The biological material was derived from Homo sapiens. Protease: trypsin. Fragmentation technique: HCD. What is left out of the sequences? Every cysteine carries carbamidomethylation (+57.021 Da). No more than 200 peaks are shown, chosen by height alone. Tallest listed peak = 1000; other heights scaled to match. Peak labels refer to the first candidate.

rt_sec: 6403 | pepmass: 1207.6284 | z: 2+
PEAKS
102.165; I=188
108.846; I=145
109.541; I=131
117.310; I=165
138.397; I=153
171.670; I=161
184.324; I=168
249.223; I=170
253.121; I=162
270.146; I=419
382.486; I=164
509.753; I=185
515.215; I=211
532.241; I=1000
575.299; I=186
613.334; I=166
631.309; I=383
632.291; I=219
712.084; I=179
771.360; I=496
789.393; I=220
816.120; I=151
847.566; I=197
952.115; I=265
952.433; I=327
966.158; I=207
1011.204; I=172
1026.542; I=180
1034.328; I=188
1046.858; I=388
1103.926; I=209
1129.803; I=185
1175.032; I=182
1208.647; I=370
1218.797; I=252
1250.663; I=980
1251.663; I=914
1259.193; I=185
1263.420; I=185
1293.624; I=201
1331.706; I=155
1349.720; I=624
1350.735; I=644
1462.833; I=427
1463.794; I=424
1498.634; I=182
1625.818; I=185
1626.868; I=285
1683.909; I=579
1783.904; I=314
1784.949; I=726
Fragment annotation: 1250.663 (y11); 1349.720 (y12); 1462.833 (y13); 270.146 (b2); 532.241 (b4); 631.309 (b5); 789.393 (b7); 952.433 (b8); 1331.706 (y12-H2O); 253.121 (b2-NH3); 515.215 (b4-NH3); 771.360 (b7-H2O); 1251.663 (y11 isotope)
Best candidate: [Acetyl]-INFDVTGYIVGANIETYLLEK
P(correct): 90%
Elemental formula: C112H172N24O35
Monoisotopic mass: 2413.2417 Da
Matched intensity: 41%
Observed mass: 2413.242 Da
Residues the ladder does not order: I1-N2, F3-D4, T6-G7, G11-K21